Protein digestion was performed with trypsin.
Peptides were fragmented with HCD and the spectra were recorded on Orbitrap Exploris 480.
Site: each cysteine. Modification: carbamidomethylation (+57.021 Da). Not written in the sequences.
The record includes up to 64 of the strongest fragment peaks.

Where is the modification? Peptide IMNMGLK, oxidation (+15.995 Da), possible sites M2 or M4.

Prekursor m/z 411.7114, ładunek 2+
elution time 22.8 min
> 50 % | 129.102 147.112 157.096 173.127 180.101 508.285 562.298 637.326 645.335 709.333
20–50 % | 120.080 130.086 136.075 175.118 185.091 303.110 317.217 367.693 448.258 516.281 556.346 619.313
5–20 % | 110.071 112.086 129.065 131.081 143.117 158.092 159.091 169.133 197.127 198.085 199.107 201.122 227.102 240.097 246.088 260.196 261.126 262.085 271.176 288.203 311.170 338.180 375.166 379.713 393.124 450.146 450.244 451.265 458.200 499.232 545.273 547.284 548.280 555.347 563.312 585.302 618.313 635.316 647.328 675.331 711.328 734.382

M2, not M4, is consistent with b2 at 261.126, y4 at 448.258 and y5 at 562.298. Position of the modification: M2. Written out: IM[+15.9949]NMGLK.

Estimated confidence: 99%
Peak labels:
mz,ion
129.102,y1-18
130.086,y1-17
147.112,y1
197.127,b2-64
260.196,y2
261.126,b2
303.110,NMG internal
311.170,b3-64
317.217,y3
375.166,b3
379.713,prec-64^2+
393.124,M[+15.9949]NM internal
448.258,y4
450.146,M[+15.9949]NMG internal
499.232,b5-64
545.273,y5-17
562.298,y5
645.335,y6-64
709.333,y6